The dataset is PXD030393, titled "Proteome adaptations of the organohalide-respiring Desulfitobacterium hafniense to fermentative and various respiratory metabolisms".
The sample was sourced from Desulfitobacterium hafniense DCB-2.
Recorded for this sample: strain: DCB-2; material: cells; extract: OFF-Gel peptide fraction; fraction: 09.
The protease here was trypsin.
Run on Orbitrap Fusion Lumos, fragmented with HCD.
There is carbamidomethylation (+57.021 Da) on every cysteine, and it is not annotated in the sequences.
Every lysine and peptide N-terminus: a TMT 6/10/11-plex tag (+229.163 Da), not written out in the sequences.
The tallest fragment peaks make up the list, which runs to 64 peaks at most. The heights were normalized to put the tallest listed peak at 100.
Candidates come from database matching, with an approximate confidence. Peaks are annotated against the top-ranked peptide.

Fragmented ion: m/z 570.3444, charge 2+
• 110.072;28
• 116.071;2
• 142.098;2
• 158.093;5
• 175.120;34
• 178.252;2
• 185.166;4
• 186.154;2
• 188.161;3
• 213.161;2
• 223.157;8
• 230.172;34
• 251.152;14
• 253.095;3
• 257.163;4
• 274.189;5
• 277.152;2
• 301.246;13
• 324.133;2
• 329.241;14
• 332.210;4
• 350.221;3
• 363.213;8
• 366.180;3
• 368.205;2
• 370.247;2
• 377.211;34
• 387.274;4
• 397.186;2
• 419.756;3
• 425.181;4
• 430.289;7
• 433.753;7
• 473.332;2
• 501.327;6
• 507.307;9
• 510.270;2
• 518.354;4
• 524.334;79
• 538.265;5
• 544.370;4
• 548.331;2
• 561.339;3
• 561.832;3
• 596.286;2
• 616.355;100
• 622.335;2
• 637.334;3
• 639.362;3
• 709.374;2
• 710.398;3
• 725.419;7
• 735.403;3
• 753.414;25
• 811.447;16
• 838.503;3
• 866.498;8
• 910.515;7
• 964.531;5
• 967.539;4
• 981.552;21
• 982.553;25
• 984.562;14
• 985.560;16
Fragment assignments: 175.12 -> y1, 274.19 -> y2, 387.27 -> y3, 524.33 -> y4, 639.36 -> y5, 710.40 -> y6, 811.45 -> y7, 329.24 -> b1, 430.29 -> b2, 501.33 -> b3, 616.36 -> b4, 753.41 -> b5, 377.21 -> b5^2+, 866.50 -> b6, 433.75 -> b6^2+, 158.09 -> y1-17, 257.16 -> y2-17, 370.25 -> y3-17, 507.31 -> y4-17, 622.34 -> y5-17, 735.40 -> b5-18, 368.21 -> b5-18^2+, 301.25 -> a1, 473.33 -> a3, 725.42 -> a5, 838.50 -> a6, 561.34 -> prec-18^2+, 561.83 -> prec-17^2+, 185.17 -> int LV-28, 213.16 -> int LV, 223.16 -> int HL-28, 251.15 -> int HL, 253.10 -> int DH, 324.13 -> int ADH, 350.22 -> int HLV, 366.18 -> int DHL, 425.18 -> int TADH, 110.07 -> immonium H, 230.17 -> intact tag
Leading candidate: VTADHLVR
Estimated confidence: 99%
Mods: only the fixed ones | Mass error: +7.1 ppm | Matched intensity: 78% | Bonds covered: 7 of 7 | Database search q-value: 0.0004 | Protein match: Ribonucleoside-diphosphate reductase (Dhaf_0267, B8G0R6) | Position in protein: 345-352 | Precursor neutral mass: 1138.674 Da